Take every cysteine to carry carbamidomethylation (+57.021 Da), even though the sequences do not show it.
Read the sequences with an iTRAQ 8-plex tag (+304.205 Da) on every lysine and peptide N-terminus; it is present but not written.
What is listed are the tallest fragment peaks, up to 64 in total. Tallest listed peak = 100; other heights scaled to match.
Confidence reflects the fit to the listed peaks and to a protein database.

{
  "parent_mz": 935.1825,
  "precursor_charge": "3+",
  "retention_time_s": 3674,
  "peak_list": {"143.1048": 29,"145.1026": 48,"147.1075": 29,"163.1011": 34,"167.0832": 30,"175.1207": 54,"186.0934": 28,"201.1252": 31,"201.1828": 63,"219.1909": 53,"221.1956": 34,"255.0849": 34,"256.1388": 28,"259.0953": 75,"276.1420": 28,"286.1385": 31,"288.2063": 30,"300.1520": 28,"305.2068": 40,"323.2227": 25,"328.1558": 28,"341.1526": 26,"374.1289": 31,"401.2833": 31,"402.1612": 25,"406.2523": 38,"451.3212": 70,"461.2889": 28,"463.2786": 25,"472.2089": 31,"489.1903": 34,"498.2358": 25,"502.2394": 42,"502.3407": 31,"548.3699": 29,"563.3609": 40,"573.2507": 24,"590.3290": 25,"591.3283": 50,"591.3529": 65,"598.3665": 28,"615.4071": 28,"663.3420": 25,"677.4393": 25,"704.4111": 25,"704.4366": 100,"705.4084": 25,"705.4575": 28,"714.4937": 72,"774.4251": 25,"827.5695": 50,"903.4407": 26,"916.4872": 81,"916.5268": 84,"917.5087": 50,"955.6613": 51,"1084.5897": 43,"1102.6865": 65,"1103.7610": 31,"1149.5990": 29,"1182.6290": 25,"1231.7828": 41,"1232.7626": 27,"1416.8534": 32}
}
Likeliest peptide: TGQLPDPASTDNAEFQIVLTIIR (99%)
Modified residues: only the fixed ones
Monoisotopic mass: 2802.5070 Da
Share of listed intensity explained: 27%
Backbone bonds with an ion: 13 of 22
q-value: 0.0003
Source protein: Adenosylhomocysteinase (Ahy_B03g061767, A0A444ZRU7)
Protein positions: 160-182
Protein's organism: Arachis hypogaea
Assignments: y(1) 175.1207; y(2) 288.2063; y(3) 401.2833; internal-TDNA 402.1612; b(1) 406.2523; b(2) 463.2786; y(4) 502.3407; y(5) 615.4071; b(4) 704.4366; y(6) 714.4937; y(7) 827.5695; b(6) 916.4872; b(8) 1084.5897; y(9) 1102.6865

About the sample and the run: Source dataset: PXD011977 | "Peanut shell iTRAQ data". Taxon: Arachis hypogaea. Experimental condition: run type: fraction series; material: shell; extract: high-pH reversed-phase peptide fraction; itraq channels: mixed treatment conditions. The protein sample was treated with trypsin for digestion. Acquisition was done on TripleTOF 5600.